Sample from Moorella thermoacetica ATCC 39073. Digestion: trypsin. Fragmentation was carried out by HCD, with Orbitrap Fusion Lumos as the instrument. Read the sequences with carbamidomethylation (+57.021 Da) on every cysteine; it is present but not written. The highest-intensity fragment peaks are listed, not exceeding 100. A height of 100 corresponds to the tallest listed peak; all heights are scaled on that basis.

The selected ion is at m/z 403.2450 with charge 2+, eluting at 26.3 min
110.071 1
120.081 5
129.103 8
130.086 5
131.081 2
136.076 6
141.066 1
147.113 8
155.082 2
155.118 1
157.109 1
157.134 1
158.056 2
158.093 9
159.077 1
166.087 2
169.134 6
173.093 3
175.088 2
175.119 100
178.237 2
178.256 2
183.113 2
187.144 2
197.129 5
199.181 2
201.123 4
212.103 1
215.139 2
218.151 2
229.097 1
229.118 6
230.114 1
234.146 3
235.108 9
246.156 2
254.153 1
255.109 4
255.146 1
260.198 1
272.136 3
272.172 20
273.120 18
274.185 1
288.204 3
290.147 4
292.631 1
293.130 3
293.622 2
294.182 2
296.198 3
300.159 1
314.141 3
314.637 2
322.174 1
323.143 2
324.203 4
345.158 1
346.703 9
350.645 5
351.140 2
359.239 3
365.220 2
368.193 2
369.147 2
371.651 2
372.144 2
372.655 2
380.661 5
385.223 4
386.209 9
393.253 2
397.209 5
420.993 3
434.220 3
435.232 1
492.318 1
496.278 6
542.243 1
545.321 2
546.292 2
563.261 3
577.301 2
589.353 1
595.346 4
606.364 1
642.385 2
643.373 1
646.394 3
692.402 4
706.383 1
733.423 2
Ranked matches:
1) IPVVYSK (90%)
Modified residues: none | Molecular formula: C39H64N8O10 | Calculated monoisotopic mass: 804.4745 Da | Share of listed intensity explained: 15% | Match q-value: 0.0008
Annotated peaks:
y6++: 346.703
y1: 147.113
y1-H2O: 129.103
y4: 496.278
imm. Y: 136.076
y3: 397.209
y1-NH3: 130.086
y5: 595.346
y6: 692.402
y2: 234.146